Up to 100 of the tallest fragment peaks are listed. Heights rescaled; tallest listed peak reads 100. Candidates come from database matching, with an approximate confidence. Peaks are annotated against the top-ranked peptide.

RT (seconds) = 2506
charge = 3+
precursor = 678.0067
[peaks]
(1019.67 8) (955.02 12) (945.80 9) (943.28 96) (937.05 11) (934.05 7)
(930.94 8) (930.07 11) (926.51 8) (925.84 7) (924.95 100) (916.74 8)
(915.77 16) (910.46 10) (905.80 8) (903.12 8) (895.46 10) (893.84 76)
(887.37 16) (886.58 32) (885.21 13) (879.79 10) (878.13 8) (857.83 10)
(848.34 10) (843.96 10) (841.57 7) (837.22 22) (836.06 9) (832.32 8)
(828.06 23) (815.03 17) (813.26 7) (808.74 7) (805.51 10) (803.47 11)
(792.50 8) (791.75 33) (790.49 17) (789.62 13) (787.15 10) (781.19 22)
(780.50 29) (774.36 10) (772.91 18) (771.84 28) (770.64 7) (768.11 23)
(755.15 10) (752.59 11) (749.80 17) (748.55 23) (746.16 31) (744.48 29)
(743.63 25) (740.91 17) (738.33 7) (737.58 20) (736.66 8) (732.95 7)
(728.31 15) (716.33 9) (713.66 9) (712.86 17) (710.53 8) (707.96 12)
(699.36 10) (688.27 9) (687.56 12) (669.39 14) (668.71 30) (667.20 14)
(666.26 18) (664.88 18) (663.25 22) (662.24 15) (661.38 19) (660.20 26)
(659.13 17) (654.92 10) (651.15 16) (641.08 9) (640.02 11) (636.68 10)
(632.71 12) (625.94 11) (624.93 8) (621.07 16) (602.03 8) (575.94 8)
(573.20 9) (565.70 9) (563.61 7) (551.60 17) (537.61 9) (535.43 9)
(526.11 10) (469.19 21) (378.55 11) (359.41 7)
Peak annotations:
- 359.41: y3 +LVK
- 687.56: y6 +QSL
- 744.48: y7 +G
- 621.07: y11^2+
- 903.12: y16^2+
- 792.50: b7
- 737.58: b13^2+
- 893.84: b16^2+ +SLL
- 943.28: b17^2+ +V
Sequence: QVDFTNSYFDAGQSLLVK, probability 0.99
Modifications: none | Calculated monoisotopic mass: 2030.9949 Da | Intensity explained: 17% | Cleavages seen: 8 of 17 | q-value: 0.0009 | Source protein: Glutamine ABC transporter, substrate binding protein (glnH1, F9UM85) | Location: 123-140

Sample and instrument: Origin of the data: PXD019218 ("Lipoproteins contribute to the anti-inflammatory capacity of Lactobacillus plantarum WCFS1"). Species sampled: Lactiplantibacillus plantarum WCFS1. The sample: strain: WCFS1; material: culture supernatant proteins; medium: chemically defined medium; extract: TCA precipitation, SDS-PAGE gel slices; genotype: lgt deletion mutant; fraction: gel slice 5. Peptides were generated by digestion with trypsin. Measured on LTQ Orbitrap (CID). Fragments were measured at unit resolution, so match them within 0.5 m/z.